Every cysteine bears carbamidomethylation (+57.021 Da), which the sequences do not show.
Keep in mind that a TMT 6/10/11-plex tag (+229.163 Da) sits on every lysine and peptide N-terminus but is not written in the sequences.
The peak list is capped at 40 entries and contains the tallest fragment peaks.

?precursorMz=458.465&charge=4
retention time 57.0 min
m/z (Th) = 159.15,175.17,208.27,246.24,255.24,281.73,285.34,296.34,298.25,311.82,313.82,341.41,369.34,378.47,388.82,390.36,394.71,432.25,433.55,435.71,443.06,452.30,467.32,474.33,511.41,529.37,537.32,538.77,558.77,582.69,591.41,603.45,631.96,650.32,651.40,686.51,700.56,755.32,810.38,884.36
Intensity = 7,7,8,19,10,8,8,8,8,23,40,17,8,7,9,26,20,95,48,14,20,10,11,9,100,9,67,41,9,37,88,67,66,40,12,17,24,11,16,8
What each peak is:
y(1) 175.17
y(2) 246.24
y(3) 432.25
y(4)^2 285.34
y(5)^2 313.82
y(6) 755.32
y(6)^2 378.47
y(7) 884.36
y(7)^2 443.06
y(8)^2 511.41
y(8)^3 341.41
y(9)^2 591.41
y(9)^3 394.71
b(1) 390.36
b(2) 537.32
b(3) 650.32
b(4) 810.38
b(5)^2 474.33
b(6)^2 538.77
b(7)^2 603.45
b(8)^2 631.96
b(9)^2 700.56
b(9)^3 467.32
b(10)^3 529.37
y(6)-H2O^2 369.34
imm(W) 159.15
b(3) iso1 651.40
Peptide call: CFICHEEGHWAR
How sure: 0.99
Competing matches: nothing close
Modifications: only the fixed ones | Explained intensity: 80% | Bond coverage: 11 of 11 | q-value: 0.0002 | Protein: Serine/arginine-rich splicing factor RS2Z32 (PAPYR_9212, A0ABQ8U912) | Precursor neutral mass: 1829.831 Da

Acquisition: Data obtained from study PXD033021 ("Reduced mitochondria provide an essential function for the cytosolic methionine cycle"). Species of origin: Paratrimastix pyriformis. Sample conditions: material: cells; tmt channels: differential centrifugation subcellular fractions (LOPIT). The peptides result from digestion with trypsin. Mass spectrometer: Orbitrap Fusion. Fragmentation method: CID. Fragment m/z values are accurate only to about 0.5.